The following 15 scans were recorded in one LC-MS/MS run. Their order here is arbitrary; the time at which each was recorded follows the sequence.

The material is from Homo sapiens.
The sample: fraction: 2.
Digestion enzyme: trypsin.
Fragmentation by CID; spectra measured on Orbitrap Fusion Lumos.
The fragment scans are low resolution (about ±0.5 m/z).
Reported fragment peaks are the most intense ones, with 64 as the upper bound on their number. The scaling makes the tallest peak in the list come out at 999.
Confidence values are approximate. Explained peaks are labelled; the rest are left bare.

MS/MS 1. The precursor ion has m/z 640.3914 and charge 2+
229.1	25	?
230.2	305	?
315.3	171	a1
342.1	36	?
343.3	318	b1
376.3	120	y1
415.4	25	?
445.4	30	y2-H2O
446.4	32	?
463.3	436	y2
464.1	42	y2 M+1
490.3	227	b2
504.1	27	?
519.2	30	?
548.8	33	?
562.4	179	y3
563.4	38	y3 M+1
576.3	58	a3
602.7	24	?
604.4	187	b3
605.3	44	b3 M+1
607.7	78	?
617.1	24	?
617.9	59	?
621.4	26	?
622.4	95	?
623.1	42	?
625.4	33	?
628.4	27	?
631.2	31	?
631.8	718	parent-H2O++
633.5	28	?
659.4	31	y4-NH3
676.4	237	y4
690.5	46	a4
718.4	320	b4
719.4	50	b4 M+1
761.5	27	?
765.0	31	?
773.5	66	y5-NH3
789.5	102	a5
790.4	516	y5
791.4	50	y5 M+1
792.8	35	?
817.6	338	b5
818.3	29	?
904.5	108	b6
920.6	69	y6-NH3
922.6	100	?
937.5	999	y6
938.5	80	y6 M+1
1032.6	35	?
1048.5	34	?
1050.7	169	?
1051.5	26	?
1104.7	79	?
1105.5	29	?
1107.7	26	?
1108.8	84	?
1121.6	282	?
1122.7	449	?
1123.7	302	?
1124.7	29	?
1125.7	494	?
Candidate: (+229.16)-IFNNVSK(+229.16)
Certainty: 99%
Other candidates: none
RT (min): 66.5

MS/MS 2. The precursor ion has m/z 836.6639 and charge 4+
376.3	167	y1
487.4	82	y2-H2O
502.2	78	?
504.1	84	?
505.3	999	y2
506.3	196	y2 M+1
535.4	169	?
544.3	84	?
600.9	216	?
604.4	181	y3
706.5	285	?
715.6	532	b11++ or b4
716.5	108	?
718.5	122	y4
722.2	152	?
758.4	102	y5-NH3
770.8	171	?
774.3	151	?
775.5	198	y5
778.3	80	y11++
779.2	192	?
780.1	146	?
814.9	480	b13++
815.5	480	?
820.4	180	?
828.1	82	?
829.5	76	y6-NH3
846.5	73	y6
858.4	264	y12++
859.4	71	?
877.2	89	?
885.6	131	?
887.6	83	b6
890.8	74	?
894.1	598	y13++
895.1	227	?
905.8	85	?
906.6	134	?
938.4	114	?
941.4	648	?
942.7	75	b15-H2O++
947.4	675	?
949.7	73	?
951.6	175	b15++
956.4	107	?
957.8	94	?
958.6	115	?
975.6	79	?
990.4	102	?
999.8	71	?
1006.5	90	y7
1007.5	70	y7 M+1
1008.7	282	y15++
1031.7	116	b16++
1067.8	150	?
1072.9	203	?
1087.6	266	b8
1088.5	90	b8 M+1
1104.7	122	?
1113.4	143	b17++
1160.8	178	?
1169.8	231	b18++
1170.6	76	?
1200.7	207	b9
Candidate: (+229.16)-LENEGDSLLQTQAC(+57.02)LC(+57.02)YIC(+57.02)AGNVEK(+229.16)
Certainty: 99%
Other candidates: none
RT (min): 116.8

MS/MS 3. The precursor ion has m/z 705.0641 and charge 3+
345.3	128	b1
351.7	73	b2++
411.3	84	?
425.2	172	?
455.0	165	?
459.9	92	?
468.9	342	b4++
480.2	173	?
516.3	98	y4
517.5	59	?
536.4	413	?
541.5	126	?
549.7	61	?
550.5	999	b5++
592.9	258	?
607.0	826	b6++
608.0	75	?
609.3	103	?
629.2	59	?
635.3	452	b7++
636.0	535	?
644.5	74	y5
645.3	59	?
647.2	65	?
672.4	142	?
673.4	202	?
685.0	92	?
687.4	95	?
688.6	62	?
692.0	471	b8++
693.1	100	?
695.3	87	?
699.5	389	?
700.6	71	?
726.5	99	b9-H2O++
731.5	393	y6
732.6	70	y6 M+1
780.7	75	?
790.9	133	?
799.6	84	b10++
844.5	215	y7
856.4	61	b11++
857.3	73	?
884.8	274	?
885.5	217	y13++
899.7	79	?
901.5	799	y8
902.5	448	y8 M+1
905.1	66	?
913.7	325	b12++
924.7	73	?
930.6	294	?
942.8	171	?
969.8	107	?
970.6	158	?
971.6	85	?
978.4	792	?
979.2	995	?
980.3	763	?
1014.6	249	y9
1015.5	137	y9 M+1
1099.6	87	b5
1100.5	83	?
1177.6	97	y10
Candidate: (+229.16)-DK(+229.16)FSYIGLSQNNLR
Certainty: 99%
Other candidates: none
RT (min): 84.4

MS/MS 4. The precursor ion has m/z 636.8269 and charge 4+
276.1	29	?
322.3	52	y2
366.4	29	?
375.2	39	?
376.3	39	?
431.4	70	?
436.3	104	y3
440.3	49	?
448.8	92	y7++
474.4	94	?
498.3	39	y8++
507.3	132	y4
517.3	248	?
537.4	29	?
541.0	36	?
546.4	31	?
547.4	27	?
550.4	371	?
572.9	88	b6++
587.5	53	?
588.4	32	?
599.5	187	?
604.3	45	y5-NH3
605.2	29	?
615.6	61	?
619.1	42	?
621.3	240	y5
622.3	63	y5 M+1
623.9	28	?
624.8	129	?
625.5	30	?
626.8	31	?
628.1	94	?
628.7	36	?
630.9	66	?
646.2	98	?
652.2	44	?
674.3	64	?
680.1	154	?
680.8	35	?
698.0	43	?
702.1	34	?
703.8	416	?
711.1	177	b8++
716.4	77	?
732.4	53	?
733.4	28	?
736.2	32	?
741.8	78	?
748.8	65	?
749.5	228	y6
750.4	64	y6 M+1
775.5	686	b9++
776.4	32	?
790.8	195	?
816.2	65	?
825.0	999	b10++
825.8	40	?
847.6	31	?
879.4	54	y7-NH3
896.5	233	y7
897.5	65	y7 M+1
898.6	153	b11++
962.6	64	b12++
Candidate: (+229.16)-DK(+229.16)NEQAFEEVFQNANFR
Certainty: 99%
Other candidates: none
RT (min): 100.7

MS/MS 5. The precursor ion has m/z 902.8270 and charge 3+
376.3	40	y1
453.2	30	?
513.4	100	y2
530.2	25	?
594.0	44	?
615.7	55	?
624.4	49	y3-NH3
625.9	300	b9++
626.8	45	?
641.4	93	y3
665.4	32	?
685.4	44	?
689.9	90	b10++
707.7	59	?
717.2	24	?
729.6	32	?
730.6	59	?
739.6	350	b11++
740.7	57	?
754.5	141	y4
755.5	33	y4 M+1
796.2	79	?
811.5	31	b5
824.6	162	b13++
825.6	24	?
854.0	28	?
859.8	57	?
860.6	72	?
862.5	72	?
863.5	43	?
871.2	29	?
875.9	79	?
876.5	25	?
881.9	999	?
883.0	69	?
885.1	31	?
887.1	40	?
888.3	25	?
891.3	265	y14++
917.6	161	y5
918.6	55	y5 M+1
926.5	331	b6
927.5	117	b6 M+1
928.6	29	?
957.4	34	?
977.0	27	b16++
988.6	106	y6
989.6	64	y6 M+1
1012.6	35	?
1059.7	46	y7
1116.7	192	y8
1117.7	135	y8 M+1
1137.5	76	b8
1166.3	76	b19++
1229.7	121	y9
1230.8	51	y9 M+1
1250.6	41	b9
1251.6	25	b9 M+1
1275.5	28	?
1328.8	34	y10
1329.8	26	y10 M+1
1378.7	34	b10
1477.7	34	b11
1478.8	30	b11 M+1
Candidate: (+229.16)-YLM(+15.99)ASDPNLQVLGAAYIQHK(+229.16)
Certainty: 99%
Other candidates: none
RT (min): 109.5

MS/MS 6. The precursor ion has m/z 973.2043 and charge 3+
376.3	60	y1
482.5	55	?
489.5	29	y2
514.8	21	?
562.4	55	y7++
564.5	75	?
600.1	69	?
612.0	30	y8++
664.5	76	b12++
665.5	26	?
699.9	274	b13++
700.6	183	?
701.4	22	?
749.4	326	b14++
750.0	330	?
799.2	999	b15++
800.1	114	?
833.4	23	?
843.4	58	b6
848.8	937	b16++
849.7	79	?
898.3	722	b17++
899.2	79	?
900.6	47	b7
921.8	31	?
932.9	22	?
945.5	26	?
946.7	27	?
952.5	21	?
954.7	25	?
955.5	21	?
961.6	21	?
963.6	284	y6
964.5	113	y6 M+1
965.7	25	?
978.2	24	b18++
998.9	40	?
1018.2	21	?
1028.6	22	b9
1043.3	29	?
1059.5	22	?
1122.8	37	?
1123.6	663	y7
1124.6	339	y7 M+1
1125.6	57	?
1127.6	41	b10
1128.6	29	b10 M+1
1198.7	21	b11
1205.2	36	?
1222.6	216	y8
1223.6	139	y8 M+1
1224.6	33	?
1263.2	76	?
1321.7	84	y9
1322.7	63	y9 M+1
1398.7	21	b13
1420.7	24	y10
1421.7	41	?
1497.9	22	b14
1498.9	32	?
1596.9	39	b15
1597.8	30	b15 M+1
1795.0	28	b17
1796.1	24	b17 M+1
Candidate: (+229.16)-GLLC(+57.02)GLGAGVAEAVVVVC(+57.02)PM(+15.99)ETIK(+229.16)
Certainty: 99%
Other candidates: none
RT (min): 152.2

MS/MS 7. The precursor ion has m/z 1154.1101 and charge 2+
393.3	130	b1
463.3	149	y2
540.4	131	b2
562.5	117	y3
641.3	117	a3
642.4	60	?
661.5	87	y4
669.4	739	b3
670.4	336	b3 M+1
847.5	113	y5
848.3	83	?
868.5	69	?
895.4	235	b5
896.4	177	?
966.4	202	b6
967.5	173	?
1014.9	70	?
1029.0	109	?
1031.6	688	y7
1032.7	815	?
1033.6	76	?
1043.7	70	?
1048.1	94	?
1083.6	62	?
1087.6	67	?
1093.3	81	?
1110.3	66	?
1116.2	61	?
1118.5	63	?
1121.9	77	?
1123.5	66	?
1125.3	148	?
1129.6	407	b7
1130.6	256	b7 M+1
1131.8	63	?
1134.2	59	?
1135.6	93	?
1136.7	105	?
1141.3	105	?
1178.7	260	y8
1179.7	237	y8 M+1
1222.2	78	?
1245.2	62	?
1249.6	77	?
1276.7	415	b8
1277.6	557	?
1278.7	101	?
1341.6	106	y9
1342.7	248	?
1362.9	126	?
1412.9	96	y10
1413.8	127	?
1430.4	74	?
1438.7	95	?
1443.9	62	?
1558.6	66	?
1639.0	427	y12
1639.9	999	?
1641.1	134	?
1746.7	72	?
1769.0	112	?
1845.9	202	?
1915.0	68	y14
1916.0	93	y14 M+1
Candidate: (+229.16)-YFEPEAYFPSWVVSK(+229.16)
Certainty: 99%
Other candidates: none
RT (min): 149.4

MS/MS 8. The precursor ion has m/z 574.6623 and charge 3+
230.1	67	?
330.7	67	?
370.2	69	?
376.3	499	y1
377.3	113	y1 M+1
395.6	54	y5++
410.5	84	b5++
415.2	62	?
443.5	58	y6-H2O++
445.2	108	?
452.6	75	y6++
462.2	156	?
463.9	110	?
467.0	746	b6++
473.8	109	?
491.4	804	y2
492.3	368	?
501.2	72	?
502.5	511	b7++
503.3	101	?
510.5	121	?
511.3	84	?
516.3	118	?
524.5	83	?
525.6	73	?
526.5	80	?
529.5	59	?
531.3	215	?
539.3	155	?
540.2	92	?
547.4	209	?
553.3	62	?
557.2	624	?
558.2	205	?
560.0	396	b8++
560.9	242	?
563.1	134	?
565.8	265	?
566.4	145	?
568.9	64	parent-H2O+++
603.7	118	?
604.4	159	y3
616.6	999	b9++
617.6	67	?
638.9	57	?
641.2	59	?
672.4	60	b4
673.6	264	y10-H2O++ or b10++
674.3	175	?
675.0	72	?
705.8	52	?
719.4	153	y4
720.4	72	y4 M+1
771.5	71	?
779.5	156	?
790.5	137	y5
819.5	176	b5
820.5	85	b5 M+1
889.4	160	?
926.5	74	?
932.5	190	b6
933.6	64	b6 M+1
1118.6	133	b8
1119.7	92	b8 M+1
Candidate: (+229.16)-ELEAFIADLDK(+229.16)
Certainty: 99%
Other candidates: none
RT (min): 135.8

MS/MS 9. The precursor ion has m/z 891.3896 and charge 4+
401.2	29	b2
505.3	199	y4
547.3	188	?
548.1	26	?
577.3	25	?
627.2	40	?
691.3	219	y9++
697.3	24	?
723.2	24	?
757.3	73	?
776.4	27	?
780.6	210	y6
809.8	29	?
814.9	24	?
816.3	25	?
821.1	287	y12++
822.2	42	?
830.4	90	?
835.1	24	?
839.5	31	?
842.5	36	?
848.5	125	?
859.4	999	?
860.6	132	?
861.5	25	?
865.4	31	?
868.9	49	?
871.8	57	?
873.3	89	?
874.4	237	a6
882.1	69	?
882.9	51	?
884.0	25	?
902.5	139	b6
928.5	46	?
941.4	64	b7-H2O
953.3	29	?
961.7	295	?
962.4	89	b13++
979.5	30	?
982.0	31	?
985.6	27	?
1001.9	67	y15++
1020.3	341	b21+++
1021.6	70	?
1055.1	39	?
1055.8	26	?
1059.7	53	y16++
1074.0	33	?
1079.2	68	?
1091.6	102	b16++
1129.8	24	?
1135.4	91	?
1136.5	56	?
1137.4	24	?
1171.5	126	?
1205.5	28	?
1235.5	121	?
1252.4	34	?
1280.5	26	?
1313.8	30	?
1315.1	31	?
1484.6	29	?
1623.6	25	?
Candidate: (+229.16)-GNPEC(+57.02)DGK(+229.16)EDC(+57.02)SDGSDEK(+229.16)DC(+57.02)DC(+57.02)GLR
Certainty: 99%
Other candidates: none
RT (min): 35.9

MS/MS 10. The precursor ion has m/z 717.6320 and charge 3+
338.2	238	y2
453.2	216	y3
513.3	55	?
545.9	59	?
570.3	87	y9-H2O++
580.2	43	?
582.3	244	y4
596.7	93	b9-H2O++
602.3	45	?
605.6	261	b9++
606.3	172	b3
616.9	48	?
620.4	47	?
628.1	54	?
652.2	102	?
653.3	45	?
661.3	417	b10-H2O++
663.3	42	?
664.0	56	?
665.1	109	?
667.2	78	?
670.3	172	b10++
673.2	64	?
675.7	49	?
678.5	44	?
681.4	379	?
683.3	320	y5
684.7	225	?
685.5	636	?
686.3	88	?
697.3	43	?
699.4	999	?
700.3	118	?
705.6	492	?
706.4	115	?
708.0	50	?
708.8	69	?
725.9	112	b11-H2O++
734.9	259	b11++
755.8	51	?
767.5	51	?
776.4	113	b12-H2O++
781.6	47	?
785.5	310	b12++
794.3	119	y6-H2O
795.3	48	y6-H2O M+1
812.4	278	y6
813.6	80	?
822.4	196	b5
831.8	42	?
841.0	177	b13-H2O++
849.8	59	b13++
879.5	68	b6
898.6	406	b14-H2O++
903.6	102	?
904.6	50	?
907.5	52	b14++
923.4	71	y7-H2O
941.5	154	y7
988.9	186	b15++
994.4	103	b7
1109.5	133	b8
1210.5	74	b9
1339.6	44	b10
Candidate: (+229.16)-FNDSEGDDTEETEDYR
Certainty: 99%
Other candidates: none
RT (min): 43.1

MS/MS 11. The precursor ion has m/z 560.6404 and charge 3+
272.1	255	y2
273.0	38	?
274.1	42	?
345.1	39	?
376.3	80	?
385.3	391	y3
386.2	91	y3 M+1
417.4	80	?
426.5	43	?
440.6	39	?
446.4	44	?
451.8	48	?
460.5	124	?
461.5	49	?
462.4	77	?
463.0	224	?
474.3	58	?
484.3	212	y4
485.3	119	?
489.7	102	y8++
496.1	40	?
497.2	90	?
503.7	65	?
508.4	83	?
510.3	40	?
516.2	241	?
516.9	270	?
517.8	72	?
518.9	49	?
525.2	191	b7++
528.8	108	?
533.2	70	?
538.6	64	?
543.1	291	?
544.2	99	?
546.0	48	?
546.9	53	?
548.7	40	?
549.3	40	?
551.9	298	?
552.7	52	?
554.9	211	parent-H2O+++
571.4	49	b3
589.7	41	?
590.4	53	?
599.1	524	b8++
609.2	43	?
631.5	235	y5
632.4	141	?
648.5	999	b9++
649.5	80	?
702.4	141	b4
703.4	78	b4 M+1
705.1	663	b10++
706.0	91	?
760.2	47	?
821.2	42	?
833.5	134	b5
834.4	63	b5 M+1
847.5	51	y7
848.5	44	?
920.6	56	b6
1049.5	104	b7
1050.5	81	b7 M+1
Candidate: (+229.16)-DLLMMSEFVLPR
Certainty: 99%
Other candidates: none
RT (min): 149.2

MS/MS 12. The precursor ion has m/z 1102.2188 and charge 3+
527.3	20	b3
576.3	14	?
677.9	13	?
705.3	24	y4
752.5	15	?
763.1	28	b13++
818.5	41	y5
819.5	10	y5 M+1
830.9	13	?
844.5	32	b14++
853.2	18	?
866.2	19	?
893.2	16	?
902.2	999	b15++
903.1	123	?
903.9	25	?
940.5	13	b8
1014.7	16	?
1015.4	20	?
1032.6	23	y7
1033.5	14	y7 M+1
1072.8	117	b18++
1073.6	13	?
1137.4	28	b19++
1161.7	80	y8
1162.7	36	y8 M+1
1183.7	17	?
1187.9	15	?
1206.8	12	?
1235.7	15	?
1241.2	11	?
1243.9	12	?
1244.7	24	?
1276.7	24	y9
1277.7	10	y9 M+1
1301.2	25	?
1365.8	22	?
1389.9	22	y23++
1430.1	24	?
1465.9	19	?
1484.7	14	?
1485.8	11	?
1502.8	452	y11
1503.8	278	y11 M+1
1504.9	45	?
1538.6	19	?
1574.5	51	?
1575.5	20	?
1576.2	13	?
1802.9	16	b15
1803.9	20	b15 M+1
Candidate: (+229.16)-APEAAAAEREEVAYDPEDETILEEAK(+229.16)
Certainty: 99%
Other candidates: none
RT (min): 90.7

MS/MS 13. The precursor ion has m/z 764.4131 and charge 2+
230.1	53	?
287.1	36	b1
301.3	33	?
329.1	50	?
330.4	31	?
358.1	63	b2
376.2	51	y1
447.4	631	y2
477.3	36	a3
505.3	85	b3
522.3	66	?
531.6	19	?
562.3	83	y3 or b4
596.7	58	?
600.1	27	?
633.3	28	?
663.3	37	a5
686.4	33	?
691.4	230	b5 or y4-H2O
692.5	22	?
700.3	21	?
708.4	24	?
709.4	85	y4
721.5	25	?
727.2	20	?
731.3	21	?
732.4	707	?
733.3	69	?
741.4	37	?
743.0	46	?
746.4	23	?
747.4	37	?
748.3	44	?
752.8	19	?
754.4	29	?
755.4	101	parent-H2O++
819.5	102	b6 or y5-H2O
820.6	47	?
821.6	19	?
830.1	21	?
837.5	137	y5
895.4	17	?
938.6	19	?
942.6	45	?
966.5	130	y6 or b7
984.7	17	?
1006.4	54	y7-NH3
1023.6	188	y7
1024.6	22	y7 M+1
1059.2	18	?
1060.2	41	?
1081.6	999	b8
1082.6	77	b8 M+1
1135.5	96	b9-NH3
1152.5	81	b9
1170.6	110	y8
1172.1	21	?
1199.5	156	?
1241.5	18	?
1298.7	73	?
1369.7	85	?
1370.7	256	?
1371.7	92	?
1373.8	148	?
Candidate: (+229.16)-GAFGEQFDAK(+229.16)
Certainty: 99%
Other candidates: none
RT (min): 68.9

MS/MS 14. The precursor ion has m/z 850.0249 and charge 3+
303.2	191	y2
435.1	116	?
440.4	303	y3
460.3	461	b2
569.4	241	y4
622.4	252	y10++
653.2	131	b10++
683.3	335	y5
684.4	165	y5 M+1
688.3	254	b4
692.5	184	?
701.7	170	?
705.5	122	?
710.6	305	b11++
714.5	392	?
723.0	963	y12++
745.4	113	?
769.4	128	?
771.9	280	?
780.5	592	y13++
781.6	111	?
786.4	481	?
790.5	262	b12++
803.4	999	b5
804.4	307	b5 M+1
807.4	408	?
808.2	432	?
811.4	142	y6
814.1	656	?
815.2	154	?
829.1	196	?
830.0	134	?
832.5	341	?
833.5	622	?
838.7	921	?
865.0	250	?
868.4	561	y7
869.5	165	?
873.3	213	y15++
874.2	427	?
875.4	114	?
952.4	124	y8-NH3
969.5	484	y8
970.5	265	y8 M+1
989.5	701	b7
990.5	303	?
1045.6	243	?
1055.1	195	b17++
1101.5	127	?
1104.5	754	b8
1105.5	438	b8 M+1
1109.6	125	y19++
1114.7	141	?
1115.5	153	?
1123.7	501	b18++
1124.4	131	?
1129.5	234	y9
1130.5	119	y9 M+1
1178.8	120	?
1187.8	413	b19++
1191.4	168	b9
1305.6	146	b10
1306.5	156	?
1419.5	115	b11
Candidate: (+229.16)-TEPMDADDSNNC(+57.02)TGQNEHQR
Certainty: 99%
Other candidates: none
RT (min): 18.2

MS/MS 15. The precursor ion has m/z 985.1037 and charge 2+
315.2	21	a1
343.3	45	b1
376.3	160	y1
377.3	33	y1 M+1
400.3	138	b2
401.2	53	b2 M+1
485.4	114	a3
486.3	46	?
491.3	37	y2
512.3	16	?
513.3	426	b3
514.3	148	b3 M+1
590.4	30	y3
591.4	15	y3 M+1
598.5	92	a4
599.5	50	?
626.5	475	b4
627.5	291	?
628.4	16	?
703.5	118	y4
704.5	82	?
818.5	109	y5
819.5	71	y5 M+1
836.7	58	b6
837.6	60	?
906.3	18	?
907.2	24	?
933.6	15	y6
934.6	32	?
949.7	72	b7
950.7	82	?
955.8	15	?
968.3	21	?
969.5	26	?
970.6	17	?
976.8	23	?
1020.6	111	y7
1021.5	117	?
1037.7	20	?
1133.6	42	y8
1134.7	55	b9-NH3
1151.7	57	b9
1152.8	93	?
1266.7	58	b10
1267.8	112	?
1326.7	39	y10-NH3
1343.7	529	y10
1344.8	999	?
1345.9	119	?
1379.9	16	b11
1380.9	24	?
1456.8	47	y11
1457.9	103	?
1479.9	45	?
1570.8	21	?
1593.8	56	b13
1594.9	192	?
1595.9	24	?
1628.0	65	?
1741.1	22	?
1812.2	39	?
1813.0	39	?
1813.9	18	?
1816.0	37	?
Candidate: (+229.16)-LGLIPLISDDIVDK(+229.16)
Certainty: 99%
Other candidates: none
RT (min): 154.7